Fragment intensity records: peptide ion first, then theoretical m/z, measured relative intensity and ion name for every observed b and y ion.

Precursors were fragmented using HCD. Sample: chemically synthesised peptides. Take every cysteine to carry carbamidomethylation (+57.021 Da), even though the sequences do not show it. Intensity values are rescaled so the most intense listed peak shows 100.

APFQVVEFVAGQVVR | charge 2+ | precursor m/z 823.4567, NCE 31
169.097	24	b2
175.119	9	y1
274.187	4	y2
316.166	16	b3
373.256	4	y3
444.224	45	b4
501.314	4	y4
543.293	38	b5
558.336	25	y5
629.373	37	y6
642.361	13	b6
728.441	29	y7
771.404	8	b7
787.938	7	y14 2+
875.510	45	y8
918.472	5	b8
1004.552	67	y9
1017.540	4	b9
1088.578	1	b10
1103.621	100	y10
1202.689	44	y11
1330.748	16	y12
1477.816	13	y13

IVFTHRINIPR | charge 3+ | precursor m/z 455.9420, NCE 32
175.119	4	y1
213.160	6	b2
272.172	3	y2
384.746	2	y6 2+
453.275	8	y7 2+
499.299	2	y4
503.799	19	y8 2+
577.333	100	y9 2+
612.383	3	y5
626.867	39	y10 2+

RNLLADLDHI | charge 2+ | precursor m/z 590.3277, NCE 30
132.102	2	y1
269.161	37	y2
271.151	2	b2
342.195	9	b6 2+
384.188	7	y3
384.235	2	b3
524.780	68	b9 2+
568.357	6	b5
612.299	3	y5
683.383	38	b6
796.468	9	b7
911.495	100	b8
1048.553	3	b9

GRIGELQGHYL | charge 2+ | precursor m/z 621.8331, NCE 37
132.102	2	y1
214.130	4	b2
295.165	13	y2
313.685	2	b6 2+
406.225	2	b8 2+
432.224	6	y3
474.754	30	b9 2+
489.246	2	y4
513.278	18	b5
556.286	6	b10 2+
626.362	13	b6
754.421	31	b7
811.442	100	b8
916.452	2	y8
948.501	26	b9

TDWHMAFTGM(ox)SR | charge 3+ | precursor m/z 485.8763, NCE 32
175.119	36	y1
205.097	4	y3 2+
217.082	34	b2
233.608	4	y4 2+
262.151	20	y2
270.614	3	b4 2+
284.131	18	y5 2+
336.134	6	b5 2+
371.652	5	b6 2+
403.161	2	b3
409.186	19	y3
466.208	100	y4
527.234	33	y9 2+
540.220	32	b4
567.255	90	y5
620.273	11	y10 2+
641.255	13	b11 2+
671.261	26	b5
677.787	9	y11 2+
714.324	33	y6
742.298	45	b6
785.361	28	y7
889.366	9	b7
916.402	28	y8
1053.460	3	y9

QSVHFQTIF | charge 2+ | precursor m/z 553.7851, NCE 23
166.086	94	y1
216.098	2	b2
279.170	24	y2
364.180	4	b6 2+
380.218	5	y3
414.704	84	b7 2+
452.225	5	b4
471.246	49	b8 2+
508.277	2	y4
599.294	5	b5
655.345	2	y5
727.352	17	b6
828.400	100	b7
891.472	2	y7
941.484	55	b8
978.504	1	y8

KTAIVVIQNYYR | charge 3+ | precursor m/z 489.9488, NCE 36
175.119	39	y1
230.150	4	b2
251.126	1	y3 2+
301.187	5	b3
338.182	23	y2
414.271	26	b4
501.246	33	y3
513.340	77	b5
612.408	76	b6
615.289	92	y4
725.492	8	b7
743.347	100	y5
856.431	37	y6
955.500	6	y7

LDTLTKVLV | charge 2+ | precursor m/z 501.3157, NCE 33
118.086	48	y1
229.118	100	b2
231.170	29	y2
330.166	40	b3
458.334	19	y4
559.381	60	y5
672.465	11	y6
771.461	63	b7
773.513	30	y7
884.545	14	b8
888.540	17	y8

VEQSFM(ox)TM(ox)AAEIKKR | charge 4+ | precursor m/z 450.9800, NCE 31
175.119	41	y1
216.158	5	y3 2+
229.118	64	b2
272.700	39	y4 2+
303.214	27	y2
337.221	8	y5 2+
355.202	6	y9 3+
357.177	16	b3
372.740	25	y6 2+
404.214	4	y10 3+
408.259	68	y7 2+
431.309	41	y3
444.209	17	b4
453.237	13	y11 3+
481.776	49	y8 2+
532.300	100	y9 2+
544.393	36	y4
591.277	14	b5
605.818	50	y10 2+
673.436	41	y5
679.352	11	y11 2+
722.868	17	y12 2+
744.473	32	y6
815.510	44	y7
962.545	5	y8
1063.593	3	y9

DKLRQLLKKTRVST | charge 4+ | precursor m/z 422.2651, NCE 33
120.066	27	y1
207.098	5	y2
244.129	5	b2
257.161	5	b4 2+
321.190	5	b5 2+
346.208	15	y6 2+
357.213	2	b3
375.249	26	b9 3+
377.732	9	b6 2+
408.931	1	b10 3+
410.256	11	y7 2+
434.274	6	b7 2+
443.949	10	y11 3+
460.965	14	b11 3+
462.267	18	y4
466.798	5	y8 2+
481.644	100	y12 3+
493.988	6	b12 3+
498.322	5	b8 2+
513.314	4	b4
522.998	12	b13 3+
523.340	18	y9 2+
524.342	17	y13 3+
562.369	2	b9 2+
563.315	72	y5
587.369	2	y10 2+
641.373	3	b5
665.420	1	y11 2+
691.410	34	y6
754.457	8	b6
819.505	8	y7
867.541	11	b7
932.589	1	y8

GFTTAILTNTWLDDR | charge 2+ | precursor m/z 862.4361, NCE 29
175.119	13	y1
205.097	11	b2
290.146	22	y2
306.145	12	b3
405.173	10	y3
407.193	1	b4
460.217	24	y7 2+
478.230	19	b5
518.257	10	y4
591.314	12	b6
704.336	12	y5
805.384	13	y6
919.427	26	y7
1020.474	82	y8
1133.559	100	y9
1246.643	60	y10
1317.680	22	y11
1418.727	10	y12
1519.775	2	y13

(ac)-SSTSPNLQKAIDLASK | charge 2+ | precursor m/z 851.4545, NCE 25
147.113	12	y1
234.145	44	y2
305.182	23	y3
318.130	9	b3
405.162	13	b4
418.266	55	y4
528.770	4	b10 2+
533.293	20	y5
543.830	2	y10 2+
585.312	7	b11 2+
600.851	2	y11 2+
616.257	5	b6
642.825	5	b12 2+
646.377	10	y6
649.377	100	y12 2+
692.893	39	y13 2+
699.367	6	b13 2+
717.414	20	y7
729.341	13	b7
743.417	18	y14 2+
778.402	3	b15 2+
786.933	24	y15 2+
845.509	19	y8
857.400	4	b8
973.568	14	y9
1056.532	12	b10
1086.652	8	y10
1169.616	13	b11
1200.695	3	y11
1284.643	32	b12
1297.747	55	y12
1384.779	10	y13
1397.727	4	b13
1468.764	5	b14
1555.796	3	b15

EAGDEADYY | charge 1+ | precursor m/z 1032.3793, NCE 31
182.081	14	y1
201.087	50	b2
258.108	10	b3
345.145	52	y2
373.135	100	b4
460.171	5	y3
502.178	29	b5
573.215	19	b6
688.242	26	b7
851.305	5	b8

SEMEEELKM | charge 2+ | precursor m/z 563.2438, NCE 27
150.058	15	y1
217.082	78	b2
278.153	26	y2
348.122	8	b3
391.237	11	y3
455.206	16	y7 2+
477.165	5	b4
488.718	1	b8 2+
519.728	1	y8 2+
520.280	8	y4
606.208	3	b5
649.323	23	y5
735.250	9	b6
778.365	40	y6
848.334	6	b7
909.406	100	y7
976.429	1	b8
1038.448	2	y8